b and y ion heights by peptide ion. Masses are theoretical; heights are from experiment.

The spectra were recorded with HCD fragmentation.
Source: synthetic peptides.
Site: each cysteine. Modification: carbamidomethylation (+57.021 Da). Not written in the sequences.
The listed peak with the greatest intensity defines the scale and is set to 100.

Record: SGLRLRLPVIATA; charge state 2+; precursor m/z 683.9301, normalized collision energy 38
191.103(13) (y2+)
262.140(2) (y3+)
342.219(4) (b6++)
414.246(3) (b4+)
447.288(2) (b8++)
496.822(9) (b9++)
553.364(8) (b10++)
588.882(8) (b11++)
639.406(6) (b12++)
683.431(5) (b6+)
684.429(100) (y7+)
953.614(3) (y9+)

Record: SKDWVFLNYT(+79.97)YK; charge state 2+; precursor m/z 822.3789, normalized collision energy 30
147.113(17) (y1+)
216.134(100) (b2+)
310.176(32) (y2+)
331.161(88) (b3+)
517.241(40) (b4+)
616.309(64) (b5+)
763.377(22) (b6+)
768.296(26) (y5+)
876.461(16) (b7+)
881.380(36) (y6+)
990.504(8) (b8+)
1028.449(81) (y7+)
1127.517(33) (y8+)
1313.597(31) (y9+)
1428.624(25) (y10+)

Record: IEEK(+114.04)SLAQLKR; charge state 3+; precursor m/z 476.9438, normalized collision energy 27
175.119(7) (y1+)
243.134(28) (b2+)
272.682(2) (y4++)
303.214(5) (y2+)
308.200(8) (y5++)
364.742(3) (y6++)
372.177(4) (b3+)
408.259(9) (y7++)
416.298(11) (y3+)
443.237(1) (b7++)
529.327(20) (y8++)
544.357(16) (y4+)
593.849(73) (y9++)
614.314(2) (b4+)
615.394(19) (y5+)
658.370(100) (y10++)
701.346(2) (b5+)
728.478(6) (y6+)
814.430(2) (b6+)
815.510(14) (y7+)
885.468(2) (b7+)
1013.526(2) (b8+)
1057.648(1) (y8+)